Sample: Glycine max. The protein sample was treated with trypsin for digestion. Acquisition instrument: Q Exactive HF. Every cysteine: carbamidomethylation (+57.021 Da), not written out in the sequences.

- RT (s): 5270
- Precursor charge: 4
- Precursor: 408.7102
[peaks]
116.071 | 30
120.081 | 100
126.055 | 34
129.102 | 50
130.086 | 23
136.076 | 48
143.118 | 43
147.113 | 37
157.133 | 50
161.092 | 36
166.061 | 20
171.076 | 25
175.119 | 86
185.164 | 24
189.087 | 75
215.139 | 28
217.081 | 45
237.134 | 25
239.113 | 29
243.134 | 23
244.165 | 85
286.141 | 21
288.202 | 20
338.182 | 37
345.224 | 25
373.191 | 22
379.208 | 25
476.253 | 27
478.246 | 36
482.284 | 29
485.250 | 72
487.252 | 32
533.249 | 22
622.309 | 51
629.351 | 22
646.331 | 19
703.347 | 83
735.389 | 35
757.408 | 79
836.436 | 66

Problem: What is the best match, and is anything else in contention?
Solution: TSEELVHTLHFYR [0.99]

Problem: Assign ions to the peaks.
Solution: 120.081 immonium F | 136.076 immonium Y | 161.092 a2 | 171.076 b2-H2O | 175.119 y1 | 189.087 b2 | 215.139 internal TL | 217.081 internal SE | 237.134 internal VH | 239.113 internal HT | 243.134 internal EL | 338.182 y2 | 478.246 y7-H2O 2+ | 485.250 y3 | 487.252 y7 2+ | 622.309 y4 | 735.389 y5 | 836.436 y6
Apparently also in the isolation window: DGIAIGAFHAVR, charge 3, m/z 409.56; its peaks: 286.141 b3 | 345.224 y3 | 482.284 y4 | 629.351 y5 | 757.408 y7